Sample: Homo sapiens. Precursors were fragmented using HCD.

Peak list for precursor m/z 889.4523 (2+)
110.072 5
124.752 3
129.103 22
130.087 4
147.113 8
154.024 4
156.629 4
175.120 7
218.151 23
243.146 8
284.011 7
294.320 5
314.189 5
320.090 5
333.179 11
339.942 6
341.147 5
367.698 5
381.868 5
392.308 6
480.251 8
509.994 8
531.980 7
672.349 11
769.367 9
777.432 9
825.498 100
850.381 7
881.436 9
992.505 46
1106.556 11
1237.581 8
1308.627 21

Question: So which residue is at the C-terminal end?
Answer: Lysine (K)

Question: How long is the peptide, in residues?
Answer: The peptide is 16 residues long.

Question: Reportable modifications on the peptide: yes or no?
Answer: Negative.

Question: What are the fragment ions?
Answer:
y1 147.113
y2 218.151
y3 333.179
y4 480.251
y9 992.505
y10 1106.556
y11 1237.581
y12 1308.627
b2 243.146
b6 672.349
y1-H2O 129.103
y1-NH3 130.087
b7-NH3 769.367

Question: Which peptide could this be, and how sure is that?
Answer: KNQVAMNPTNTVFDAK
ID confidence: 99%
Also possible: n/a

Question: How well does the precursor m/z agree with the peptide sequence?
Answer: Theory gives m/z 889.4487; the error is then +4.0 ppm.

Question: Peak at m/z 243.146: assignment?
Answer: m/z 243.146 corresponds to b2, i.e. the first 2 residues (KN), charge 1+.

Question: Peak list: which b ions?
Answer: b2 and b6.